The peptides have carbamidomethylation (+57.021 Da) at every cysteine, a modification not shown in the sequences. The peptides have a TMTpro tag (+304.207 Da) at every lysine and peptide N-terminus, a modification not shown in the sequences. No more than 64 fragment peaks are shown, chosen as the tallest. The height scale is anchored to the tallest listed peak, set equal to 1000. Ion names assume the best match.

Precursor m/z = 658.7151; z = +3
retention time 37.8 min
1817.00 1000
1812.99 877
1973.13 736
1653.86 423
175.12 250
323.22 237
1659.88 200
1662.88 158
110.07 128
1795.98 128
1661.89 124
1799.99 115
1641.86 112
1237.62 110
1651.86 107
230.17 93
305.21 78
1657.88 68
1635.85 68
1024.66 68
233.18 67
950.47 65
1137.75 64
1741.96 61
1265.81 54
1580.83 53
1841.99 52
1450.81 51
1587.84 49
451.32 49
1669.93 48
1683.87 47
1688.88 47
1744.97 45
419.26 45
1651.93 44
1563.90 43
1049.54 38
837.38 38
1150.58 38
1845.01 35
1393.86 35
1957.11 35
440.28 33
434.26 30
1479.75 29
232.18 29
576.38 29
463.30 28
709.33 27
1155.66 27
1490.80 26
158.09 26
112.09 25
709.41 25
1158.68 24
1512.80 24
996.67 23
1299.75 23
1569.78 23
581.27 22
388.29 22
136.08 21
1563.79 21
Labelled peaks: 175.12 [y1] | 581.27 [y4] | 709.33 [y5] | 837.38 [y6] | 950.47 [y7] | 1049.54 [y8] | 1150.58 [y9] | 1237.62 [y10] | 463.30 [b3^2] | 1024.66 [b4] | 1137.75 [b5] | 1265.81 [b6] | 1393.86 [b7] | 158.09 [y1-NH3] | 996.67 [a4] | 112.09 [R-NH3 immonium] | 136.08 [Y immonium] | 305.21 [tag ion]
Likeliest peptide: KSTVLQQQYN(deam)R (0.85)
Mods: deamidation on N10 | Monoisotopic mass: 1973.1191 Da | Precursor mass error: +2.2 ppm | Explained intensity: 15% | Bonds covered: 8 of 10 | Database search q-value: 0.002 | Observed mass: 1973.123 Da | Residues the ladder does not order: Q8-N10

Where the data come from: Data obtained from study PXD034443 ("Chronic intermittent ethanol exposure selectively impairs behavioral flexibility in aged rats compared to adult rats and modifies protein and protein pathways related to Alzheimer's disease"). The biological source of the sample is Rattus norvegicus. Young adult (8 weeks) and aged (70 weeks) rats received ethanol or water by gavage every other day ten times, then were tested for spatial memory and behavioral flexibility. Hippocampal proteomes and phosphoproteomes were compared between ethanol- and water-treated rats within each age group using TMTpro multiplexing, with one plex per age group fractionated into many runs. Sample details: material: hippocampus; time: aged (70 weeks old at start); tmt mix: ethanol gavage and water gavage rats; fraction: 11. The proteins underwent trypsin digestion. Analysis was carried out on Q Exactive HF.